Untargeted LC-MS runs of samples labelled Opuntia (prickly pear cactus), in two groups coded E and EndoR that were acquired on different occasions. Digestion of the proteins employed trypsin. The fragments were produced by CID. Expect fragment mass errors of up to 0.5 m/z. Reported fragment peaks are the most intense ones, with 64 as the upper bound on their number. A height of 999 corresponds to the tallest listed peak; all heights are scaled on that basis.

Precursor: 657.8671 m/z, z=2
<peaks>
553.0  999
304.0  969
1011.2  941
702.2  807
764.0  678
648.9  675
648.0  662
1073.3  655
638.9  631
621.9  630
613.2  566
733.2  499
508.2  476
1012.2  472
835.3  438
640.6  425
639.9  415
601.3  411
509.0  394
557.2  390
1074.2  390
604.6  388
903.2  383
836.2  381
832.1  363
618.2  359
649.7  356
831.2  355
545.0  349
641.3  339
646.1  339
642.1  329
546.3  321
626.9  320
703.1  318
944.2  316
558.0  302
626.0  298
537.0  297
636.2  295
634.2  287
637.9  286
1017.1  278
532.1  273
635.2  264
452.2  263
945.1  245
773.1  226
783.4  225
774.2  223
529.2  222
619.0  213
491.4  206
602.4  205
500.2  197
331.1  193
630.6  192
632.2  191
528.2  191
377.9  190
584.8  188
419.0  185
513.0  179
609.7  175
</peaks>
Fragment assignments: y(2) (304.0); y(3) (419.0); y(9)-H2O 2+ (528.2); y(4) (532.1); y(9) 2+ (537.0); y(10) 2+ (601.3); b(5) (613.2); precursor-H2O 2+ (648.9); y(6) (702.2); y(6) isotope (703.1); y(7) (831.2); y(8) (944.2); y(8) isotope (945.1); y(9) (1073.3); y(9) isotope (1074.2)
First choice: LKELEGIIDER
Match confidence: 0.99
Other candidates: none in contention
Intensity explained: 27%; Neutral mass: 1313.720 Da